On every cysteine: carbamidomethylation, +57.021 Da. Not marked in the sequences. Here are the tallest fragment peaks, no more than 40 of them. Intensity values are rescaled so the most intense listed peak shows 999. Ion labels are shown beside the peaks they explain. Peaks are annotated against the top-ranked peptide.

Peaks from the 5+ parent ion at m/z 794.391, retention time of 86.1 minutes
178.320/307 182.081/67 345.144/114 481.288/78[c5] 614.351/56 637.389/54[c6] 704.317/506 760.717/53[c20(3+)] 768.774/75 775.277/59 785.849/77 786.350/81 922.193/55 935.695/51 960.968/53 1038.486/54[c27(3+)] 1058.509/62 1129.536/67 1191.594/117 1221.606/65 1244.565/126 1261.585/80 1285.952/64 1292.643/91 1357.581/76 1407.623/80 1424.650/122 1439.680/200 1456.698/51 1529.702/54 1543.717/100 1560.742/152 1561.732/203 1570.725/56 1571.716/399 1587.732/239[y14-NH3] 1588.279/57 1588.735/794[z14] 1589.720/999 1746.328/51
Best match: VGGLHRCEGRVEVEQKGQWGTVCDDGWDIKDVAVL [0.60]
Precursor neutral mass: 3966.919 Da

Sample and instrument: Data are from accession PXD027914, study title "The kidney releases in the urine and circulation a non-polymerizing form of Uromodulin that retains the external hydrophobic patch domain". The biological material was derived from Homo sapiens. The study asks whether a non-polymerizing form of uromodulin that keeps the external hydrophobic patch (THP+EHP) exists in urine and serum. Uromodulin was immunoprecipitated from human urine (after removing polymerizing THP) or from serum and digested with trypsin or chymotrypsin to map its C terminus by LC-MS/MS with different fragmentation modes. The sample: method: Orbitrap Fusion Lumos, chymotrypsin digest, EThcD. Digestion: chymotrypsin. These are EThcD spectra.